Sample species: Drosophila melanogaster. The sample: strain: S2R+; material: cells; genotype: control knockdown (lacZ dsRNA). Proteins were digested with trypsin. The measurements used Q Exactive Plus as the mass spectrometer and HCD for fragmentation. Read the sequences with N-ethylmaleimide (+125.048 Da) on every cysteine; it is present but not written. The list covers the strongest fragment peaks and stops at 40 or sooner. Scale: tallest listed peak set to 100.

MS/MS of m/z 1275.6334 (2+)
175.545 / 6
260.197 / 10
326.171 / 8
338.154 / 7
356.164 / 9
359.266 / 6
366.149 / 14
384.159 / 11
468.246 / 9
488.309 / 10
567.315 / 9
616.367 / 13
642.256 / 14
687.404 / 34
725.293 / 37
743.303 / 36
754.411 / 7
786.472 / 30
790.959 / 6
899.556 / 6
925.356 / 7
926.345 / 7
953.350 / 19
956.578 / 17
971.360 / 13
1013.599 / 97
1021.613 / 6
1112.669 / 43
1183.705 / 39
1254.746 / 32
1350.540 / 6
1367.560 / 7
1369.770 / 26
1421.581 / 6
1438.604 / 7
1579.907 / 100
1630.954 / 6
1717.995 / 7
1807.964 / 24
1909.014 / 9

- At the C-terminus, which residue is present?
  The residue is lysine (K).

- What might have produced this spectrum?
  1) (ac)-ICSGNTCPLDAAVGGIVAQEVLK, probable

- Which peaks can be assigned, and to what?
  260.20 = y2, 326.17 = internal PLD, 356.16 = a2, 359.27 = y3, 366.15 = b2-H2O, 384.16 = b2, 468.25 = internal PLDAA, 488.31 = y4, 567.32 = internal PLDAAV, 616.37 = y5, 642.26 = b5, 687.40 = y6, 725.29 = b6-H2O, 743.30 = b6, 786.47 = y7, 899.56 = y8, 953.35 = b7-H2O, 956.58 = y9, 971.36 = b7, 1013.60 = y10, 1112.67 = y11, 1183.71 = y12, 1254.75 = y13, 1350.54 = b11-NH3, 1367.56 = b11, 1369.77 = y14, 1421.58 = b12-NH3, 1438.60 = b12, 1579.91 = y16, 1807.96 = y17, 1909.01 = y18